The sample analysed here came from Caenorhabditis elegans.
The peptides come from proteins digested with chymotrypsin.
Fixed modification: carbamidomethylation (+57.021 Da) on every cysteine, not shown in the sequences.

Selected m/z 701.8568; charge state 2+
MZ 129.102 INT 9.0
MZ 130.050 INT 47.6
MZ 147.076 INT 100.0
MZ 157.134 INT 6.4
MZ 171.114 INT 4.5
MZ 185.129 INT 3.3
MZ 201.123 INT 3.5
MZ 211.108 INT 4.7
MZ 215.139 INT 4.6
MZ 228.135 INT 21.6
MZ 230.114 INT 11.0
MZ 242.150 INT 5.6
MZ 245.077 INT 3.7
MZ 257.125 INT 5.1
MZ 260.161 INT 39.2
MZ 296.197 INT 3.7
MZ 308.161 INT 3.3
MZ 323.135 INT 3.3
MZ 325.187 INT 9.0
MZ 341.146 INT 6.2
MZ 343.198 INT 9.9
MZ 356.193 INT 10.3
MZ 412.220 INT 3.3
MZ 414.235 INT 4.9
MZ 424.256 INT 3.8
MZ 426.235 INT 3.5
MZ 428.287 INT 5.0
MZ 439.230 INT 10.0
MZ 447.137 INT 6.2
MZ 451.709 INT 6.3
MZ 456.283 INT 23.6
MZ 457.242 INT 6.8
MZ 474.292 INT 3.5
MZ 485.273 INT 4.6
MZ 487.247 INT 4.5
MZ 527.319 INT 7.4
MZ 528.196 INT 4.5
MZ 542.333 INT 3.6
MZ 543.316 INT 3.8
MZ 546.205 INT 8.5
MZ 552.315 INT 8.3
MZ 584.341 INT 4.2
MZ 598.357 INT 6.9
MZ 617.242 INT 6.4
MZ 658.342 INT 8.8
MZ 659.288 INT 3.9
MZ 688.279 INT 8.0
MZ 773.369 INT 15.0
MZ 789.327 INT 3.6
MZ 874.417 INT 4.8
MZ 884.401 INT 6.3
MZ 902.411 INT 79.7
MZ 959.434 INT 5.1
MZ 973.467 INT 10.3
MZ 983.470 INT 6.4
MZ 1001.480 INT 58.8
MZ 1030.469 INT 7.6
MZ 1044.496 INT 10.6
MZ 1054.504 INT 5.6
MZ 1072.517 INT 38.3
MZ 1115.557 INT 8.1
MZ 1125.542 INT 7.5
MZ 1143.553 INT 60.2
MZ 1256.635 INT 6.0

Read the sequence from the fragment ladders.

Precursor neutral mass is 1401.699 Da (m/z 701.8568, charge state 2+).

The b series is read from the N-terminus and starts from a proton (1.007):
b 343.198: +342.191 = a gap that fits R + W (order open)
b 456.283: +113.085 = L/I
b 543.316: +87.033 = S
b 658.342: +115.026 = D
b 773.369: +115.027 = D
b 902.411: +129.042 = E
b 1001.480: +99.069 = V
b 1072.517: +71.037 = A
b 1143.553: +71.036 = A
b 1256.635: +113.082 = L/I
The gap from the last b ion to the whole peptide (MH+, less water) is 128.06, which corresponds to Q

These singly charged ions give only part of the sequence: [gap 342.191]LSDDEVAALQ. Mass does not tell L from I, so L stands for either.

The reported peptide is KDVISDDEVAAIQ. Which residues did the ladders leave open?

Gap 342.191 -> KDV (342.190)
Its calculated mass is 1401.699 Da, and the precursor gives 1401.699.

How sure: 99%
Peak labels: 147.076 [y1]; 902.411 [b8]; 1143.553 [b11]; 1001.480 [b9]; 130.050 [y1-NH3]; 260.161 [y2]; 1072.517 [b10]; 456.283 [b4]; 773.369 [b7]; 343.198 [b3]; 325.187 [b3-H2O]; 658.342 [b6]; 1115.557 [a11]; 1125.542 [b11-H2O]; 157.134 [int(AI-CO)]; 983.470 [b9-H2O]; 451.709 [b8(2+)]; 884.401 [b8-H2O]; 447.137 [int(SDDE)]; 1256.635 [b12]; 242.150 [y2-H2O]; 1054.504 [b10-H2O]; 428.287 [a4]; 874.417 [a8]; 171.114 [int(VA)]; 543.316 [b5]; 245.077 [int(DE)]; 201.123 [int(IS)]; 185.129 [int(AI)]